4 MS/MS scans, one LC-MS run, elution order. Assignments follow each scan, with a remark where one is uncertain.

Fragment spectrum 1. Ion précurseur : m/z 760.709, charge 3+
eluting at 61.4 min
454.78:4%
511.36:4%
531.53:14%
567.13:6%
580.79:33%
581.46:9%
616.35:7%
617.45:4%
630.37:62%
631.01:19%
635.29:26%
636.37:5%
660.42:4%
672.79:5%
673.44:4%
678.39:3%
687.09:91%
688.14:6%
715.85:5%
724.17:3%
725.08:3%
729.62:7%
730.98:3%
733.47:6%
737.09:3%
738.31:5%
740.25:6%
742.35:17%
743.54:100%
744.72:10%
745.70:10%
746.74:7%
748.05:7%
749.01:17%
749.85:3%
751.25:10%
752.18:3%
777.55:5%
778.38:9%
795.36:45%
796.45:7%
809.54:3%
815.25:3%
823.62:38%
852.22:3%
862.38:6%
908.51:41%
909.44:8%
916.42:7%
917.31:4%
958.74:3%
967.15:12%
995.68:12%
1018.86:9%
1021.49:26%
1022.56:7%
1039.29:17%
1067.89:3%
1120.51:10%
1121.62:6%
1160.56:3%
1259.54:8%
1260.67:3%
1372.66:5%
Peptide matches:
  IMEAIHHNDVVIIC[Carbamidomethyl]GETGSGK - 0.99
Peak labels:
- 454.78: y9^2
- 511.36: y10^2
- 531.53: b9^2
- 580.79: b10^2
- 630.37: b11^2
- 635.29: y7
- 636.37: y7 M+1
- 687.09: b12^2
- 743.54: b13^2
- 778.38: y8-17
- 795.36: y8
- 796.45: y8 M+1
- 823.62: b14^2
- 908.51: y9
- 916.42: b16^2
- 967.15: b17^2
- 995.68: b18^2
- 1018.86: y19^2
- 1021.49: y10
- 1022.56: y10 M+1
- 1039.29: b19^2
- 1120.51: y11
- 1121.62: y11 M+1
- 1160.56: b10
- 1259.54: b11
- 1260.67: b11 M+1
- 1372.66: b12

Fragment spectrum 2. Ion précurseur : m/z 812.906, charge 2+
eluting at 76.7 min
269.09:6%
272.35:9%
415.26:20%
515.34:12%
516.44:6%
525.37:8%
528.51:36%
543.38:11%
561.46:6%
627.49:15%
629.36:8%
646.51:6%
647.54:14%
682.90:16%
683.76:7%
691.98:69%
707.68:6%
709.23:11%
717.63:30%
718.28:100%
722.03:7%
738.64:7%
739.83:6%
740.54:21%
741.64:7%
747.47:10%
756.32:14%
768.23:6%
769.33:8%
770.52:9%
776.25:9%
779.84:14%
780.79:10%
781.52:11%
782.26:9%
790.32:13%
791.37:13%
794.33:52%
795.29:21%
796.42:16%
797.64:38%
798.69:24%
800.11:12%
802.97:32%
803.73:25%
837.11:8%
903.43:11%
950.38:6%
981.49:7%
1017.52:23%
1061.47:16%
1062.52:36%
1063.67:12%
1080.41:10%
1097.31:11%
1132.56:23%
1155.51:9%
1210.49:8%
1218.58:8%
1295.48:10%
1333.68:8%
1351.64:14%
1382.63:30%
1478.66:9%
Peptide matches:
  IESYDNYLVIMHK - 0.99
Peak labels:
- 415.26: y3
- 528.51: y4
- 627.49: y5
- 691.98: y11^2
- 740.54: y6
- 741.64: y6 M+1
- 756.32: y12^2
- 903.43: y7
- 981.49: b8-17
- 1017.52: y8
- 1080.41: b9-17
- 1097.31: b9
- 1132.56: y9
- 1210.49: b10
- 1295.48: y10
- 1382.63: y11
- 1478.66: b12

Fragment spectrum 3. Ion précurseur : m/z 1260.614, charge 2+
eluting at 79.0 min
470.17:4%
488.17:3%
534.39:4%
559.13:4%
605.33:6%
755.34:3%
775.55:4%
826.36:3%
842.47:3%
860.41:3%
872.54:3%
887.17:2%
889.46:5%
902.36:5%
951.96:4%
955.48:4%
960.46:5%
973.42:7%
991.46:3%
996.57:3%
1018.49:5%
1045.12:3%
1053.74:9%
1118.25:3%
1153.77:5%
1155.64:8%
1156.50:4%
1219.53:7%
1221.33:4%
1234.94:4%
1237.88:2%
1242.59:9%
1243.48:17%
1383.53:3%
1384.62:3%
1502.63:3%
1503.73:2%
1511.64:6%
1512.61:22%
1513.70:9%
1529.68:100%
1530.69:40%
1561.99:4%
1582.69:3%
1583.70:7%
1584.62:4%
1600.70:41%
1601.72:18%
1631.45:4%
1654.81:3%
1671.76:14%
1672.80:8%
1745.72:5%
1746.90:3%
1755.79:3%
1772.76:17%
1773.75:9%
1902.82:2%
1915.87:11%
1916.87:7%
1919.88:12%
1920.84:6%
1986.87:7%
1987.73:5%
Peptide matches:
  ITAESVFTAAPYNHENGIAC[Carbamidomethyl]INK - 0.99
Peak labels:
- 605.33: y5
- 889.46: y8
- 902.36: b9-18
- 960.46: y17^2
- 973.42: b10-18
- 991.46: b10
- 1018.49: y9
- 1053.74: y19^2
- 1155.64: y10
- 1156.50: y10 M+1
- 1502.63: b14
- 1503.73: b14 M+1
- 1511.64: y13-18
- 1512.61: y13-17
- 1513.70: y13-17 M+1
- 1529.68: y13
- 1530.69: y13 M+1
- 1582.69: y14-18
- 1583.70: y14-17
- 1584.62: y14-17 M+1
- 1600.70: y14
- 1601.72: y14 M+1
- 1654.81: y15-17
- 1671.76: y15
- 1672.80: y15 M+1
- 1745.72: b16
- 1746.90: b16 M+1
- 1755.79: y16-17
- 1772.76: y16
- 1773.75: y16 M+1
- 1902.82: y17-17
- 1915.87: b18
- 1916.87: b18 M+1
- 1919.88: y17
- 1920.84: y17 M+1
- 1986.87: b19
- 1987.73: b19 M+1

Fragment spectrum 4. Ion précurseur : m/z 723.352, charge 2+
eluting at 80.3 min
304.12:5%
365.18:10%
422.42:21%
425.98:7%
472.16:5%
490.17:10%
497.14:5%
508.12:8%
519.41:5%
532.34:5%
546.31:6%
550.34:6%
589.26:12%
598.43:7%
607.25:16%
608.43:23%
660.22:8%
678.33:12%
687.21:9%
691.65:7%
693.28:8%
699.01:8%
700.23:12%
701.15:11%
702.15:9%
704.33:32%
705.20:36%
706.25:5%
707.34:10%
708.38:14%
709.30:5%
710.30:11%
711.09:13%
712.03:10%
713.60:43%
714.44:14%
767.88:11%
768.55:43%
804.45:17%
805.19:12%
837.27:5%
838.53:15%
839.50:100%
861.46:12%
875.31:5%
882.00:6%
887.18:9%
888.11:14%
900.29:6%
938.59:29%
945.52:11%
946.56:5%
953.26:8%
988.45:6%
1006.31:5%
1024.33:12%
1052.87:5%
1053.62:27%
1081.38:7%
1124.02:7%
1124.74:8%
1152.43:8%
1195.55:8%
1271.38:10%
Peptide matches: not identified

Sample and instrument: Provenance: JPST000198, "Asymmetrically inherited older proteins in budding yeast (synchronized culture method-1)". The sample was taken from Saccharomyces cerevisiae. The study looks for older proteins that are asymmetrically kept by budding yeast mother cells during division. Cells were synchronized in G1 with alpha-factor mating pheromone, then grown through one cycle while newly made proteins were labelled with a stable isotope amino acid. Mother and daughter cells were then separated and analysed in three datasets, each split into fractions. For digestion, trypsin was used. Spectra were acquired on LTQ Orbitrap. Fragment m/z values are accurate only to about 0.5.